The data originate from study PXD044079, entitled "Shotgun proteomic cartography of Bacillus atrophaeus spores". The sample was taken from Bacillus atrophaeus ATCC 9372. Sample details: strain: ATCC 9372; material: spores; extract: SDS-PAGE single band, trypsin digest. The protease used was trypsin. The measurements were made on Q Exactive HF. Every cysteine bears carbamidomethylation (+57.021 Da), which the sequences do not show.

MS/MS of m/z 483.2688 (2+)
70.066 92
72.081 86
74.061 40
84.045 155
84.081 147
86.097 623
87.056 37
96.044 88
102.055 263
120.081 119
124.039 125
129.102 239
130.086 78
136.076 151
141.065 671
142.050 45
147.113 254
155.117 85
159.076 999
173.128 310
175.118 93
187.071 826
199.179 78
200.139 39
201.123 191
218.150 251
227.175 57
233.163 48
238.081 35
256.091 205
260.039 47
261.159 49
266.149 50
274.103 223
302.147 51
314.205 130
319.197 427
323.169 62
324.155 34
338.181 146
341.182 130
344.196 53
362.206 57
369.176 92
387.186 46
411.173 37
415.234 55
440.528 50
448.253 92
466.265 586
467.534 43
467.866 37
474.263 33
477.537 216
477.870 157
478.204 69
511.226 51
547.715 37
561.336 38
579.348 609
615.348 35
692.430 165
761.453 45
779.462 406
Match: GESLIFTAK
Match confidence: 0.99
Other candidates: none close
Modifications: none; Chemical formula: C44H72N10O14; Calculated monoisotopic mass: 964.5229 Da; Precursor mass error: +0.1 ppm; Bonds covered: 7 of 8; Protein: Trigger factor (tig, A0ABM5LZT8); Protein's organism: Bacillus atrophaeus; Residues whose order the peaks leave open: G1-E2
Ion assignments:
70.066 92 ?
72.081 86 ?
74.061 40 T immonium
84.045 155 E-H2O immonium
84.081 147 K-NH3 immonium
86.097 623 L/I immonium
87.056 37 ?
96.044 88 ?
102.055 263 E immonium
120.081 119 F immonium
124.039 125 ?
129.102 239 y1-H2O
130.086 78 y1-NH3
136.076 151 ?
141.065 671 ?
142.050 45 ?
147.113 254 y1
155.117 85 ?
159.076 999 a2
173.128 310 ?
175.118 93 ?
187.071 826 b2
199.179 78 internal LI-CO
200.139 39 y2-H2O
201.123 191 y2-NH3
218.150 251 y2
227.175 57 internal LI
233.163 48 internal IF-CO
238.081 35 ?
256.091 205 b3-H2O
260.039 47 ?
261.159 49 internal IF
266.149 50 ?
274.103 223 b3
302.147 51 ?
314.205 130 internal SLI
319.197 427 y3
323.169 62 ?
324.155 34 ?
338.181 146 ?
341.182 130 ?
344.196 53 internal IFT-H2O
362.206 57 internal IFT
369.176 92 b4-H2O
387.186 46 b4
411.173 37 ?
415.234 55 ?
440.528 50 ?
448.253 92 y4-H2O
466.265 586 y4
467.534 43 ?
467.866 37 ?
474.263 33 precursor-H2O 2+
477.537 216 ?
477.870 157 ?
478.204 69 ?
511.226 51 ?
547.715 37 ?
561.336 38 y5-H2O
579.348 609 y5
615.348 35 ?
692.430 165 y6
761.453 45 y7-H2O
779.462 406 y7